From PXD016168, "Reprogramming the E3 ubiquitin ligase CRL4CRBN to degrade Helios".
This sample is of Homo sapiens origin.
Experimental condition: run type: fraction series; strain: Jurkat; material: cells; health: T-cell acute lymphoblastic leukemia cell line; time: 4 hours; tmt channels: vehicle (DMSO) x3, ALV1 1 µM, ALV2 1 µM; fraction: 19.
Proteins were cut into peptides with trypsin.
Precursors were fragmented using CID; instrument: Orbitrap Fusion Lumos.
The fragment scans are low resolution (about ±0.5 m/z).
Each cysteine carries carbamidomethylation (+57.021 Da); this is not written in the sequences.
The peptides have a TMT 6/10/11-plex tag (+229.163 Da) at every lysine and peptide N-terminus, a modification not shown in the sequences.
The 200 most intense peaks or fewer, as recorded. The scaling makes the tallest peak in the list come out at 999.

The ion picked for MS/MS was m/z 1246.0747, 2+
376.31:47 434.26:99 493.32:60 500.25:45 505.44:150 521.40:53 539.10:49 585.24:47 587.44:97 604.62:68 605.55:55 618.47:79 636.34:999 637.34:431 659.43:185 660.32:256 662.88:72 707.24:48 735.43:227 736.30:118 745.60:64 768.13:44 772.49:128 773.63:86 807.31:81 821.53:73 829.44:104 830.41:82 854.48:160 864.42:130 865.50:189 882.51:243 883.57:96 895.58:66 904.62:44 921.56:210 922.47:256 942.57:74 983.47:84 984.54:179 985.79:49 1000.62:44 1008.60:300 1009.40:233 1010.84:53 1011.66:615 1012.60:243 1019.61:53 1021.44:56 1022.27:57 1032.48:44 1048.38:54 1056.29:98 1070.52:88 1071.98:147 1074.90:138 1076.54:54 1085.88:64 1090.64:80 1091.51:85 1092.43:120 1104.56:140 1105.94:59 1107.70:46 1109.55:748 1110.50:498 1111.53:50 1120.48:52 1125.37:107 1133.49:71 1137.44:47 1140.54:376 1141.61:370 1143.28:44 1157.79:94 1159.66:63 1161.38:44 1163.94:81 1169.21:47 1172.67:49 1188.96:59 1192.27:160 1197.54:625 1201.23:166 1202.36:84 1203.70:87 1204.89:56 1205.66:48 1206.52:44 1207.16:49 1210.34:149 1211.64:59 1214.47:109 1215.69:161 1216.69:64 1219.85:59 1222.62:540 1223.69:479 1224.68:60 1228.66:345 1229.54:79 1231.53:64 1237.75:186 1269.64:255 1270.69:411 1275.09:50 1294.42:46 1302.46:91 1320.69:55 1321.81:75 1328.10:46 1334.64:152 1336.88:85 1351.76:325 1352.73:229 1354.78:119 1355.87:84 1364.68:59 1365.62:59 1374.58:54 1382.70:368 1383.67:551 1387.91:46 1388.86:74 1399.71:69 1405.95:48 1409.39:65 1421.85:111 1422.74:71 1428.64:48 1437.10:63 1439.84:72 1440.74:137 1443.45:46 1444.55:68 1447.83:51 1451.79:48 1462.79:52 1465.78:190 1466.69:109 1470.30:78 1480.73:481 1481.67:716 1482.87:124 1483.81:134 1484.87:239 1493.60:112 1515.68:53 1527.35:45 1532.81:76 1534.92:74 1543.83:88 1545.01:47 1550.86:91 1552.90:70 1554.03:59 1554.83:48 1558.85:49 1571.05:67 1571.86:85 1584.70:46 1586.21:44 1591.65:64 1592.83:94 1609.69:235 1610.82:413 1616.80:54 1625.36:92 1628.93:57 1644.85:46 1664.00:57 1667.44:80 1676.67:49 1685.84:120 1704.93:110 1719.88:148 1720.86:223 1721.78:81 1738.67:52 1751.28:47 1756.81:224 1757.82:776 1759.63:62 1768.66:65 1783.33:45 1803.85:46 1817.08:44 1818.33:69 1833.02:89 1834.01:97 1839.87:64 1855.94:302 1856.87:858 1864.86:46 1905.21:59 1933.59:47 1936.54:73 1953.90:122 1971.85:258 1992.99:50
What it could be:
1. GFSDVFEEEITSGGFCGGNPR, probability 0.99
PTMs: only the fixed ones | Formula: C105[13C]4H160N27[15N]O37S | Theoretical neutral mass: 2490.1324 Da | Share of listed intensity explained: 40% | Bond coverage: 15 of 20 | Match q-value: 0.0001 | Source protein: DENN domain-containing protein 1B (DENND1B, Q6P3S1) | Residues: 397-417 | Taxon: Homo sapiens | Precursor neutral mass: 2490.135 Da
Ion assignments: b2 434.26 | a3 493.32 | y5 500.25 | b3 521.40 | b4-H2O 618.47 | b4 636.34 | b4 isotope 637.34 | y6 660.32 | b5 735.43 | b5 isotope 736.30 | y7 807.31 | a6 854.48 | y8 864.42 | b6 882.51 | b6 isotope 883.57 | y9 921.56 | y10 1008.60 | y10 isotope 1009.40 | b7 1011.66 | b7 isotope 1012.60 | y11-H2O 1091.51 | y11 1109.55 | y11 isotope 1110.50 | b8 1140.54 | y12 1222.62 | y12 isotope 1223.69 | b9 1269.64 | y13-NH3 1334.64 | y13 1351.76 | y13 isotope 1352.73 | a10 1354.78 | b10-H2O 1364.68 | b10-H2O isotope 1365.62 | b10 1382.70 | y14-H2O 1462.79 | b11-H2O 1465.78 | b11-H2O isotope 1466.69 | y14 1480.73 | b11 1483.81 | b12-H2O 1552.90 | b12-H2O isotope 1554.03 | y15-H2O 1591.65 | y15 1609.69 | y16 1756.81 | y17 1855.94 | y18-NH3 1953.90